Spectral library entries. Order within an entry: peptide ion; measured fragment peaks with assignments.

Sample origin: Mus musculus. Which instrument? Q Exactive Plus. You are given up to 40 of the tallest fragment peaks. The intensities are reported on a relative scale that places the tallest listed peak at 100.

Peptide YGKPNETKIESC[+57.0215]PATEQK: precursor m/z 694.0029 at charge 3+
• 147.113 — 29 y1
• 175.119 — 14
• 186.123 — 66 int. GK
• 217.136 — 22
• 240.133 — 11
• 257.159 — 10 y2-H2O
• 258.144 — 23 y2-NH3
• 275.171 — 21 y2
• 276.153 — 10
• 312.179 — 10
• 341.145 — 16 int. PNE
• 349.186 — 24 b3
• 489.754 — 13
• 502.247 — 19
• 505.261 — 14 y4
• 570.288 — 14 int. PNETK
• 613.795 — 10
• 614.289 — 24
• 620.646 — 13 y16+++
• 626.806 — 16
• 627.298 — 45
• 635.811 — 29
• 636.306 — 31
• 673.351 — 63 y6
• 683.370 — 11 int. PNETKI
• 684.789 — 21
• 685.287 — 66
• 688.326 — 13 precursor-NH3+++
• 689.330 — 15 b6
• 728.403 — 12
• 790.372 — 13 b7
• 821.070 — 10
• 833.377 — 15 y7
• 857.410 — 13 y15-H2O++
• 866.414 — 100 y15++
• 918.468 — 11 b8
• 920.413 — 41 y8
• 1049.452 — 38 y9
• 1142.557 — 20
• 1162.540 — 25 y10
P(correct): 0.99

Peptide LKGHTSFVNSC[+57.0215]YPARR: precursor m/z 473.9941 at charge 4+
• 136.075 — 28 imm Y
• 147.113 — 9
• 175.119 — 48 y1
• 195.087 — 29 int. GH
• 204.134 — 10
• 248.160 — 9
• 312.177 — 19
• 372.213 — 13
• 404.212 — 10
• 423.208 — 11
• 425.729 — 26
• 440.235 — 16
• 455.222 — 26 y7++
• 482.283 — 15 y4-NH3
• 499.311 — 10 y4
• 503.731 — 11 y8-NH3++
• 512.242 — 100 y8++
• 517.726 — 10
• 526.251 — 12
• 526.587 — 13
• 532.251 — 10 y13+++
• 533.078 — 14
• 533.278 — 21
• 533.476 — 10
• 545.260 — 15
• 555.887 — 16
• 556.089 — 26
• 556.288 — 18
• 556.487 — 12
• 561.776 — 52 y9++
• 575.291 — 11
• 587.959 — 15
• 593.960 — 41 y15+++
• 635.310 — 37 y10++
• 639.812 — 11
• 654.831 — 11
• 655.082 — 12
• 678.826 — 42 y11++
• 683.591 — 12
• 729.350 — 40 y12++
P(correct): 0.99